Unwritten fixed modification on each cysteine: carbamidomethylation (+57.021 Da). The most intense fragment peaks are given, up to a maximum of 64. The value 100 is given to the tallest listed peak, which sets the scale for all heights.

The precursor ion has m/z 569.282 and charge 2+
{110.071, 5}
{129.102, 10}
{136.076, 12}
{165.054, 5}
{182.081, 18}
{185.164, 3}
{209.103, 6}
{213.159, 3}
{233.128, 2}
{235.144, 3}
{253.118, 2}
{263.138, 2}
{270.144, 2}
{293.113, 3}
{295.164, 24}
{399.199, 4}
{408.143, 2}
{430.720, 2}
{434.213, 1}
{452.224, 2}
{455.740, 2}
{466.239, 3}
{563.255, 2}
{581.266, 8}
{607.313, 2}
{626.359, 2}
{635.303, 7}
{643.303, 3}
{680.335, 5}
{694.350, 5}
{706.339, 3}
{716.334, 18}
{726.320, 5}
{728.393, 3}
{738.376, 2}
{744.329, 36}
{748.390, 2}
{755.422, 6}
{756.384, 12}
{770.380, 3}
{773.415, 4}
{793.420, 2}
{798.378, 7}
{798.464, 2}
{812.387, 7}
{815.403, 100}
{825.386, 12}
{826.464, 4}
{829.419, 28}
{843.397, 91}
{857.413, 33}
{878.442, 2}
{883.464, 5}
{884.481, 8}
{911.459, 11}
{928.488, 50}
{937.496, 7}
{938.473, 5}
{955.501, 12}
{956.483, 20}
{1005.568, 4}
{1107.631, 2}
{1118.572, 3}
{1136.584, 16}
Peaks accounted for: 182.08 y1 | 295.16 y2 | 209.10 b2 | 452.22 b4 | 581.27 b5 | 744.33 b6 | 843.40 b7 | 956.48 b8 | 434.21 b4-H2O | 563.26 b5-H2O | 726.32 b6-H2O | 825.39 b7-H2O | 938.47 b8-H2O | 716.33 a6 | 815.40 a7 | 928.49 a8 | 110.07 imm H | 136.08 imm Y
Putative peptide: HAKDEYVLY
Confidence in the match: high, 99%
Next best: none found
Calculated mass: 1136.5502 Da
Share of listed intensity explained: 61%
Bonds covered: 6 of 8
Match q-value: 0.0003
Source protein: Junctional adhesion molecule-like (JAML, Q86YT9)
Protein positions: 64-72
Precursor neutral mass: 1136.549 Da
Residues the ladder does not order: H1-A2, K3-D4

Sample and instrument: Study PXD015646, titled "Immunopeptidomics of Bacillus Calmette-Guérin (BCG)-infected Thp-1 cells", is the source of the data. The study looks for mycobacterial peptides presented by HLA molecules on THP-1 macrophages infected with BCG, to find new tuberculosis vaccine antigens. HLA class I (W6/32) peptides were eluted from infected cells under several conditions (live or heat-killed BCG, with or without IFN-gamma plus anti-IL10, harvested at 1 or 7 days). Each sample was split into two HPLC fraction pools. Conditions of this sample: organism: Homo sapiens infected with Mycobacterium bovis BCG; strain: THP-1; material: macrophage-like cells (PMA-differentiated); treatment: infection with BCG-GFP; extract: HLA class I-bound peptides (W6/32 immunoprecipitation); fraction: pooled odd HPLC fractions. These peptides were analyzed without prior protease digestion. Run on Orbitrap Fusion Lumos.